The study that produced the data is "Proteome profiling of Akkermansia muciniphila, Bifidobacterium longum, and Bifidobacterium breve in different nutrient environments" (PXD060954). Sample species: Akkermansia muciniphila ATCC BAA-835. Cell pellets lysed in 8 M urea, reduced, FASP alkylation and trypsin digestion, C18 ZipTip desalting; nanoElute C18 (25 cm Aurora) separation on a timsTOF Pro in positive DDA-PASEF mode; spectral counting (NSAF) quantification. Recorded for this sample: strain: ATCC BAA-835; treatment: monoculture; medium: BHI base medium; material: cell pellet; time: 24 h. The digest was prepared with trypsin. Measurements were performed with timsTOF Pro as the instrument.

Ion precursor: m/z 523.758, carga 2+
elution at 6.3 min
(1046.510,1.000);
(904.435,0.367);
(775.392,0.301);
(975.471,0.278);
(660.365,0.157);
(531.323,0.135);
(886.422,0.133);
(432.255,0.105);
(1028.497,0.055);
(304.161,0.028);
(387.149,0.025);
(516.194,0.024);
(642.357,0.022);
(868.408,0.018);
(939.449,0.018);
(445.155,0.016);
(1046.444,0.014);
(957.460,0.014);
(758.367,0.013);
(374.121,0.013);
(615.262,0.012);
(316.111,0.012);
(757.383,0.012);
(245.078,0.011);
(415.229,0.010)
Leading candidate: AAEDEVKER (0.99)
Bonds covered: 7 of 8 | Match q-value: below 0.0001 | Taxon: Akkermansia muciniphila | Order not fixed by the main ion series: E8-R9
Fragment ions: p at 1046.510, y7 at 904.435, y6 at 775.392, y8 at 975.471, y5 at 660.365, y4 at 531.323, y7-H2O at 886.422, y3 at 432.255, y2 at 304.161, b4 at 387.149, b5 at 516.194, y5-H2O at 642.357, internal-AEDE at 445.155, y8-H2O at 957.460, y6-NH3 at 758.367, internal-EDE at 374.121, b6 at 615.262, internal-AED at 316.111, y6-H2O at 757.383, internal-ED at 245.078, y3-NH3 at 415.229